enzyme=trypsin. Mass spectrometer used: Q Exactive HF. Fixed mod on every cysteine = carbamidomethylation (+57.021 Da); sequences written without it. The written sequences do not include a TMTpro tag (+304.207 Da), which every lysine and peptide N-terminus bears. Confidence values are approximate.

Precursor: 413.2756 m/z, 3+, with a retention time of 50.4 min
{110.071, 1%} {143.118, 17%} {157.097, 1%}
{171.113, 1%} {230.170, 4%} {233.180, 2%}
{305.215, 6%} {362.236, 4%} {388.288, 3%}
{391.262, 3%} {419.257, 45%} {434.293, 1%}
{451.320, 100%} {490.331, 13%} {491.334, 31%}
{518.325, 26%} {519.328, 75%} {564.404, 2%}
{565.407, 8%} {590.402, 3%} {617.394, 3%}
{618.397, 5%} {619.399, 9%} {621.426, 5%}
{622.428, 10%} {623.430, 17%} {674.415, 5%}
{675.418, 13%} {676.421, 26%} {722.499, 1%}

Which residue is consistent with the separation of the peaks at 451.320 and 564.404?
For a gap of 113.084, the match is leucine or isoleucine (L/I), with residue mass 113.084.

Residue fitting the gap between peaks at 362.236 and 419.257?
Taking the difference yields 57.021, in agreement with glycine (G), residue mass 57.021.

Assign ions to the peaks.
{"451.320": "y1", "419.257": "b2", "518.325": "b3", "143.118": "int GI-28", "490.331": "a3", "305.215": "whole tag", "621.426": "y3", "674.415": "b5", "362.236": "b1", "617.394": "b4", "391.262": "a2", "564.404": "y2", "171.113": "int GI", "157.097": "int GV", "434.293": "y1-17"}

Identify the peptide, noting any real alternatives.
GGVVGIK
Match probability: 0.99
Close rivals: n/a

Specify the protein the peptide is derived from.
Fructose-bisphosphate aldolase A (Aldoa, P05065), residues 102 to 108 (not unique: other genes encoding it, 1).

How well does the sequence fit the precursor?
The theoretical value, m/z 413.2756, yields a relative error of -0.1 ppm.